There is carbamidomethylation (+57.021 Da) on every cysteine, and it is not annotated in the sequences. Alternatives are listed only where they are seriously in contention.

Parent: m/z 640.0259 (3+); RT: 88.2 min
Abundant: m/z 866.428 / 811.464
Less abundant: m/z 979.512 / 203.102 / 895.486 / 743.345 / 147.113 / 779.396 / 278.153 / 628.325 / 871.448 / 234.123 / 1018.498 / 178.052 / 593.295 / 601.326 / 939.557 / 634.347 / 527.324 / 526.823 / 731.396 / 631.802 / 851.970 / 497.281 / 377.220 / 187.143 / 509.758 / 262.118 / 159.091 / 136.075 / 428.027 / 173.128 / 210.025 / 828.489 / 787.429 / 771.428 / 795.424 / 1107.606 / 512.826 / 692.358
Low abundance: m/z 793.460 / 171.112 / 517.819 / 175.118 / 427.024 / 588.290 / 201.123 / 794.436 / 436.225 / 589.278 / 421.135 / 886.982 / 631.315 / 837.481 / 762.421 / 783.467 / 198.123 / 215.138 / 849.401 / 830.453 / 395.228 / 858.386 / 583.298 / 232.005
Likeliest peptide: KSIQSGPLKISSVSEVMK 0.99
Modified residues: none
Elemental formula: C83H148N22O27S
Cleavages seen: 14 of 17
Source protein: MICOS complex subunit MIC60 (IMMT, Q16891)
Location: 102-119
Order taken from the database: S5-G6, P7-L8, S14-E15
Peak annotations:
147.113  y(1)
173.128  internal SI-CO
198.123  b(2)-H2O
201.123  internal SI
278.153  y(2)
377.220  y(3)
517.819  b(10)-H2O 2+
526.823  b(10) 2+
527.324  b(10) 2+ M+1
593.295  y(5)
601.326  b(6)
634.347  parent-NH3 3+
692.358  y(6)
731.396  y(14) 2+
762.421  b(15)-H2O 2+
771.428  b(15) 2+
779.396  y(7)
783.467  a(8)
793.460  b(8)-H2O
794.436  b(8)-NH3
795.424  y(15) 2+
811.464  b(8)
849.401  y(8)-NH3
851.970  y(16) 2+
866.428  y(8)
886.982  y(17)-NH3 2+
895.486  y(17) 2+
939.557  b(9)
979.512  y(9)
1107.606  y(10)

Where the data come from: The study covers Homo sapiens and Mus musculus. Enzyme used for proteolysis: trypsin. Analysis was carried out on Q Exactive.